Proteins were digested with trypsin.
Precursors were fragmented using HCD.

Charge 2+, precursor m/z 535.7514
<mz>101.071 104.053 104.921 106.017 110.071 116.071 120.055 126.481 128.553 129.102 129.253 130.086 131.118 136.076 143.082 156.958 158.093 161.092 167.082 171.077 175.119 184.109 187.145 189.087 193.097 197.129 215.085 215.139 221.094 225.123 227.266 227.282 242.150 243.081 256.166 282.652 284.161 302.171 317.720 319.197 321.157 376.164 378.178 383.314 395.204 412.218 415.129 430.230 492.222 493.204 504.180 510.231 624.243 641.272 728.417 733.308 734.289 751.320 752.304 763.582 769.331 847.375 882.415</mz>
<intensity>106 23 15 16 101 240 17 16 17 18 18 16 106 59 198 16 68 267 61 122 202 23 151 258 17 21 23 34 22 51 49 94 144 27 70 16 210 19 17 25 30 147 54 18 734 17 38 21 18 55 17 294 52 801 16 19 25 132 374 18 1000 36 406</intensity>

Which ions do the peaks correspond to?
Imm-Q = 101.071, Imm-M = 104.053, Imm-Y = 136.076, y1-NH3 = 158.093, a2 = 161.092, b2-H2O = 171.077, y1 = 175.119, internal TI-CO = 187.145, b2 = 189.087, internal GY-CO = 193.097, internal TI-H2O = 197.129, internal TI = 215.139, internal GY = 221.094, internal IQ = 242.150, b3-H2O = 284.161, b3 = 302.171, y2-NH3 = 321.157, y6-H2O(2+) = 376.164, y3-NH3 = 378.178, y3 = 395.204, b4-H2O = 412.218, b4 = 430.230, y4-H2O = 492.222, y4-NH3 = 493.204, y4 = 510.231, y5-NH3 = 624.243, y5 = 641.272, y6-H2O = 751.320, y6-NH3 = 752.304, y6 = 769.331, y7 = 882.415

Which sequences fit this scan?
{"STIQMDGYR": "99%"}

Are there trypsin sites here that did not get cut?
Missed sites: 0.

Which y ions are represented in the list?
y1, y3, y4, y5, y6 and y7.